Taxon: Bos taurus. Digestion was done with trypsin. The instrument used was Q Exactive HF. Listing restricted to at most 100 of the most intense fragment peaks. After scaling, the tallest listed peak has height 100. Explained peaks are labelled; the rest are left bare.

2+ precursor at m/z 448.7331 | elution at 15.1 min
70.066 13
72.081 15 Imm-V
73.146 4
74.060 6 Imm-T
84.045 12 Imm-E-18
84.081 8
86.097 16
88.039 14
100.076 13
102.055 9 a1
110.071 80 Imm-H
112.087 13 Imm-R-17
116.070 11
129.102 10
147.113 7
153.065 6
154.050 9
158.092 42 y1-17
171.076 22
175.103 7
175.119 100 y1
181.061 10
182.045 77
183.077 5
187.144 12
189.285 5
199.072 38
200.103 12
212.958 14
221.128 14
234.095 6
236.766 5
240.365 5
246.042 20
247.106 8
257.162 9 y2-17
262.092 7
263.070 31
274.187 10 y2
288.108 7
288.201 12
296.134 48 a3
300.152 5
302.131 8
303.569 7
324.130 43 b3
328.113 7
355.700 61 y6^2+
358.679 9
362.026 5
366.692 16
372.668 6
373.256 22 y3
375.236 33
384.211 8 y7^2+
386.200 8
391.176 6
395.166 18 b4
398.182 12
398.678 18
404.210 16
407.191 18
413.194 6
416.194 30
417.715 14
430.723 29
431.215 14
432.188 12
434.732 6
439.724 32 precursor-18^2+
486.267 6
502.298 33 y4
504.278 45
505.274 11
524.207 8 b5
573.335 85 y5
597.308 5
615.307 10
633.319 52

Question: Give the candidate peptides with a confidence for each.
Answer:
* [Formyl]-TGHAEVVR - 0.90

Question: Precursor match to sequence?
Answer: Using the theoretical m/z of 448.7329, one obtains an error of +0.5 ppm.

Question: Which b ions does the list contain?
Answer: b3, b4 and b5.